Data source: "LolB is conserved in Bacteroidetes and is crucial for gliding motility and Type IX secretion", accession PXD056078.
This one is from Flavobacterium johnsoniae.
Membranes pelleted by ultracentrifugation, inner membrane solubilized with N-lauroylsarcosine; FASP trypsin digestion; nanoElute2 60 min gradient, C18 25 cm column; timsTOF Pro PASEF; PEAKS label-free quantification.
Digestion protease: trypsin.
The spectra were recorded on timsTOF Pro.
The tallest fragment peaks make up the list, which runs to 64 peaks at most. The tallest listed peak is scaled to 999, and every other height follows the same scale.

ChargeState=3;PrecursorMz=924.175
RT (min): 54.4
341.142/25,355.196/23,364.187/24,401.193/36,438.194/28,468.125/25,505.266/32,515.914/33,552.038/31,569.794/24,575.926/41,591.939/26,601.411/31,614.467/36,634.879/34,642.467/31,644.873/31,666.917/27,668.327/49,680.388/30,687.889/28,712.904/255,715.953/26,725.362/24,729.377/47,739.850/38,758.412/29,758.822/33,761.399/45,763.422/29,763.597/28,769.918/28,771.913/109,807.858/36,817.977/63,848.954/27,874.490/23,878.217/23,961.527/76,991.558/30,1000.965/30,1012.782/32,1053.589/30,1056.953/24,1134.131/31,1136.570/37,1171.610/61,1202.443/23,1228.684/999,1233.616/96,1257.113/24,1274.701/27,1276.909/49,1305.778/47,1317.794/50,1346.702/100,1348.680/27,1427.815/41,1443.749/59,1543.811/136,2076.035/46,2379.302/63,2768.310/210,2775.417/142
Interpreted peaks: {"y_7": 761.40, "y_8": 874.49, "y_9": 961.53, "y_12": 1228.68, "y_14^2+": 712.90, "y_16^2+": 817.98, "y_22": 2379.30, "b_4": 505.27, "b_5": 668.33, "b_9": 1136.57, "b_10": 1233.62, "b_11": 1346.70, "b_12": 1443.75, "b_13^2+": 771.91, "b_15^2+": 848.95, "a_3": 364.19, "PGLS internal": 355.20}
Likeliest peptide: YDLLYKPNEPLPVPGLSLDGSILEK (99%)
Elemental formula: C129H204N28O39
Monoisotopic mass: 2769.4840 Da
Explained intensity: 52%
Cleavages seen: 12 of 24
Protein match: Polyphosphate kinase (ppk, A0A1M5IBI1)
Residues: 307-331
Species: Flavobacterium johnsoniae
Order taken from the database: Y1-L3, K6-E9, P14-G15, D19-K25